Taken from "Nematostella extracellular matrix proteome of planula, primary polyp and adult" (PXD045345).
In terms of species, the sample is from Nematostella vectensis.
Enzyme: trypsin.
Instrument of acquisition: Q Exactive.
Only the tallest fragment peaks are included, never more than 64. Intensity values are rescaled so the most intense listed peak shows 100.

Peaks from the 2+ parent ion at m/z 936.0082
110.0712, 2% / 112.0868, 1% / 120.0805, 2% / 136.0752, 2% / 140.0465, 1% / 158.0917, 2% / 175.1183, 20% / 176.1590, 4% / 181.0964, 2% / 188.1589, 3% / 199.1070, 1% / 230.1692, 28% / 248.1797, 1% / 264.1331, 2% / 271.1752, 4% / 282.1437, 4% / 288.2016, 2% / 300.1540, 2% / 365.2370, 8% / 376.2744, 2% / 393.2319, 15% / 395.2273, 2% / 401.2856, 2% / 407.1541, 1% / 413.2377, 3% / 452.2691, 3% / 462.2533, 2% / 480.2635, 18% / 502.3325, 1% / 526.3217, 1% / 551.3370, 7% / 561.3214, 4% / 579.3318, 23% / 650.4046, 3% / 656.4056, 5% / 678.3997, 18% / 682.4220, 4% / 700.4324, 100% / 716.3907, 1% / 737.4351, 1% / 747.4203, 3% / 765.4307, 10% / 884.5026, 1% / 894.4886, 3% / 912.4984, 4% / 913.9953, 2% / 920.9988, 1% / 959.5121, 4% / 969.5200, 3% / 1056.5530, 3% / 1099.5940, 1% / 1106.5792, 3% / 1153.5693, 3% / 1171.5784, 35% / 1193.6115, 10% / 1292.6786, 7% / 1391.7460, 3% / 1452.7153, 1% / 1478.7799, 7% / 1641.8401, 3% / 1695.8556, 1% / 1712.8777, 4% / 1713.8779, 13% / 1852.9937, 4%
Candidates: {"(+229.16)-YSVVSFGSDPTTILR": "99%"}
Molecular formula: C82[13C]4H136N19[15N]O26
Error: -1.1 ppm
Bond coverage: 13 of 14
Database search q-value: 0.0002
From protein: VWFA domain-containing protein (NEMVEDRAFT_v1g207953, A7S7E3)
Residues: 8379-8393
Residues whose order the peaks leave open: P10-T11
Ion assignments: 175.1183: y1 | 288.2016: y2 | 401.2856: y3 | 502.3325: y4 | 700.4324: y6 | 959.5121: y9 | 1106.5792: y10 | 1193.6115: y11 | 1292.6786: y12 | 1391.7460: y13 | 1478.7799: y14 | 393.2319: b1 | 480.2635: b2 | 579.3318: b3 | 678.3997: b4 | 765.4307: b5 | 912.4984: b6 | 969.5200: b7 | 1056.5530: b8 | 1171.5784: b9 | 158.0917: y1-NH3 | 271.1752: y2-NH3 | 682.4220: y6-H2O | 462.2533: b2-H2O | 561.3214: b3-H2O | 747.4203: b5-H2O | 894.4886: b6-H2O | 1153.5693: b9-H2O | 1452.7153: b12-H2O | 365.2370: a1 | 452.2691: a2 | 551.3370: a3 | 650.4046: a4 | 737.4351: a5 | 884.5026: a6 | 181.0964: int(PT-H2O) | 199.1070: int(PT) | 282.1437: int(PTT-H2O) | 300.1540: int(PTT) | 407.1541: int(FGSD) | 413.2377: int(PTTI) | 526.3217: int(PTTIL) | 112.0868: immonium R-NH3 | 120.0805: immonium F | 136.0752: immonium Y | 230.1692: cleaved tag